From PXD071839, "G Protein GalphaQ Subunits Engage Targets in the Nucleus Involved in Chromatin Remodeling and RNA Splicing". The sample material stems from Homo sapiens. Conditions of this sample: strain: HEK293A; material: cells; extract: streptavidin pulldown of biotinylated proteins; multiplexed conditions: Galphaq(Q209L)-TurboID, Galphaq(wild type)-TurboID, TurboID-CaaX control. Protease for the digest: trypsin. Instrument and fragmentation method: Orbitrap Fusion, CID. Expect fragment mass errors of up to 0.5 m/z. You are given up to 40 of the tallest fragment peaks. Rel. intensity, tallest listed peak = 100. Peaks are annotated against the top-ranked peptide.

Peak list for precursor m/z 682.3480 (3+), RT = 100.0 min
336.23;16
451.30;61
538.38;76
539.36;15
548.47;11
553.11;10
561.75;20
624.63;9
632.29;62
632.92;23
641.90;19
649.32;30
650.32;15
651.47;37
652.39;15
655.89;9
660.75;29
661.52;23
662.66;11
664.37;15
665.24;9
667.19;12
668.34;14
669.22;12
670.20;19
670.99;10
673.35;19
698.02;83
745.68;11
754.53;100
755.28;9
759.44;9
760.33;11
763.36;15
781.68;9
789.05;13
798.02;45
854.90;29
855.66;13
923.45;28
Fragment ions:
  754.53 b_11++
  698.02 b_10++
  538.38 y_2+
  632.29 b_9++
  451.30 y_1+
  798.02 b_12++
  651.47 y_3+
  923.45 b_6+
  561.75 y_7++
  641.90 y_8++
  539.36 y_2+ M+1
  652.39 y_3+ M+1
  763.36 b_5+
  789.05 b_12-H2O++
Rank 1: (+304.21)-SN(+0.98)GAQC(+57.02)PNEMLSK(+304.21)
ID confidence: 80%
Runners-up: (+304.21)-SNGAQ(+0.98)C(+57.02)PNEMLSK(+304.21) (confidence 5%)
The peaks do not settle the modification site.
Protein: Centrosomal protein of 95 kDa (CEP95, Q96GE4); Organism: Homo sapiens